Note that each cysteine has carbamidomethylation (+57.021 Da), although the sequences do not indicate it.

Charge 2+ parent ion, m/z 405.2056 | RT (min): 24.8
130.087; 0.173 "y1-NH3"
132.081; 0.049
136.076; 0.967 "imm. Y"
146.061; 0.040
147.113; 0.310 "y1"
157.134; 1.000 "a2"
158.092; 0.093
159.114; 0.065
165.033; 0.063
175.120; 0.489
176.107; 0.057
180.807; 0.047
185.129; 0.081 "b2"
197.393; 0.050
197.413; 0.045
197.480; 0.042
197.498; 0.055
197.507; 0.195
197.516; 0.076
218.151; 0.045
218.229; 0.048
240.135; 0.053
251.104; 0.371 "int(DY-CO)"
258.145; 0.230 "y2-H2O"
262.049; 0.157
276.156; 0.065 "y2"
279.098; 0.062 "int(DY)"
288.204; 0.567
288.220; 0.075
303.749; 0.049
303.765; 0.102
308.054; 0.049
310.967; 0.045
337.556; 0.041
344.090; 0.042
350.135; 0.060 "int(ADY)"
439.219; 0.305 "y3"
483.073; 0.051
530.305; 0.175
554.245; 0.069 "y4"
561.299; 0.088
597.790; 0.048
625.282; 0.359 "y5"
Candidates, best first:
* AIADYEK: 99%
Modifications: none
Formula: C36H56N8O13
Calculated monoisotopic mass: 808.3967 Da
Intensity explained: 57%
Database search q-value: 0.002
Source protein: Neutrophil cytosolic factor 1 (NCF1, A0A9L0QYV6)
Residues: 163-169
Organism: Equus caballus
Order not shown by the fragments: A1-I2

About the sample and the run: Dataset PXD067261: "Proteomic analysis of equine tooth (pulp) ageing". Source species: Equus caballus. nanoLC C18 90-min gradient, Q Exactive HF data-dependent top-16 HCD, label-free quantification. Sample details: material: dental pulp of cheek tooth; extract: guanidine hydrochloride extract. Proteins were proteolysed with trypsin. MS/MS acquired on Q Exactive HF.